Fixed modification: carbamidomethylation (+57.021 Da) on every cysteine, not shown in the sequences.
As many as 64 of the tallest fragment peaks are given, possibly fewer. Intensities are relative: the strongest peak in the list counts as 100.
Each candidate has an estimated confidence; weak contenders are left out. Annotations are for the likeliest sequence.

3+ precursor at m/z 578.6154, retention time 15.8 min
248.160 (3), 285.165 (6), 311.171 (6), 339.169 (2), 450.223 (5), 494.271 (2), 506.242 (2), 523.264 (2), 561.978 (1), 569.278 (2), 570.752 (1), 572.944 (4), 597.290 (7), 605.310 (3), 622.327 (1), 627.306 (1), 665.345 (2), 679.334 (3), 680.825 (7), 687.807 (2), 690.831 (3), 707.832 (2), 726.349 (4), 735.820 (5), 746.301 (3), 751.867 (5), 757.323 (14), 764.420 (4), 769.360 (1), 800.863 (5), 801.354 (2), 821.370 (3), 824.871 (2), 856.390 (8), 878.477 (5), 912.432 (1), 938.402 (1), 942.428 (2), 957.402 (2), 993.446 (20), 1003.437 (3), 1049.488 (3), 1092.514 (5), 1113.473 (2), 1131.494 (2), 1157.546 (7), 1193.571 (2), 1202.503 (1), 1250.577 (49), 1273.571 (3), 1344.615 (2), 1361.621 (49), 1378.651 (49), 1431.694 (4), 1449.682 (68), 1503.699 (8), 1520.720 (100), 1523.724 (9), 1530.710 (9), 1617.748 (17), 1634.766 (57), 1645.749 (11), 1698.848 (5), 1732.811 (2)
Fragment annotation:
y14 1520.720
y13 1449.682
y15 1634.766
y12-NH3 1361.621
y12 1378.651
y11 1250.577
y8 993.446
y15-NH3 1617.748
y6 757.323
y7 856.390
y14-NH3 1503.699
y12-H2O 2+ 680.825
y5 597.290
y14-H2O 2+ 751.867
y9 1092.514
y4 450.223
y13-H2O 1431.694
p-NH3 3+ 572.944
y2 248.160
y10 1193.571
b4-NH3 339.169
b6-H2O 523.264
b11 2+ 569.278
Possible identities:
#1 VNAAQGTVHVCFSDTK [secure, 99%]
Modifications: only the fixed ones | Chemical formula: C73H116N22O25S | Monoisotopic mass: 1732.8203 Da | Matched intensity: 78% | Cleavages seen: 13 of 15 | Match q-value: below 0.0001 | Precursor neutral mass: 1732.824 Da

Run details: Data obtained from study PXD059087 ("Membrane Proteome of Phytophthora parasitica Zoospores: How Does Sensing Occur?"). Organism: Phytophthora nicotianae. Sample details: material: zoospore flagella membrane fraction; time: zoospore stage; medium: V8 liquid medium, then 2% water agar for 7 days, zoospores released in water; extract: membrane-enriched (Mem-PER), SDS-PAGE gel band in-gel tryptic digest. The peptides come from proteins digested with trypsin. MS instrument: timsTOF Pro.